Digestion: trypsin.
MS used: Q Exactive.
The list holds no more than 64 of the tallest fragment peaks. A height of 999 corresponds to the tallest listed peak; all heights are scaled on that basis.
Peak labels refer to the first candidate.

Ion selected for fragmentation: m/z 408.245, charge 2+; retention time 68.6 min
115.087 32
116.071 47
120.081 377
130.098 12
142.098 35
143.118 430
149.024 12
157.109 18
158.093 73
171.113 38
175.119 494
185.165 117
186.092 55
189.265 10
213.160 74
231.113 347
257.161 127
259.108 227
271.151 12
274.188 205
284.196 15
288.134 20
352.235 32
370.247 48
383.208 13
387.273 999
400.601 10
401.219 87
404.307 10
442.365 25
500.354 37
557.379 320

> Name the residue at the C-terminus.
Arginine, symbol R.

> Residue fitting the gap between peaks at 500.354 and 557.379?
The interval measures 57.025 and matches glycine (G), residue mass 57.021.

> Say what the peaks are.
175.119 is y1 | 274.188 is y2 | 387.273 is y3 | 500.354 is y4 | 557.379 is y5 | 259.108 is b2 | 157.109 is y1-H2O | 158.093 is y1-NH3 | 257.161 is y2-NH3 | 370.247 is y3-NH3 | 231.113 is a2 | 288.134 is a3 | 143.118 is int. GI-CO | 171.113 is int. GI | 185.165 is int. LV-CO | 213.160 is int. LV | 284.196 is int. GIL | 120.081 is immonium F

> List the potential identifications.
[-17.0265]-QFGILVR
How sure: 99%
Competing matches: none in contention

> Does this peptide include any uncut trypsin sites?
None.

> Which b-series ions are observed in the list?
b2.

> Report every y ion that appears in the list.
y1, y2, y3, y4 and y5.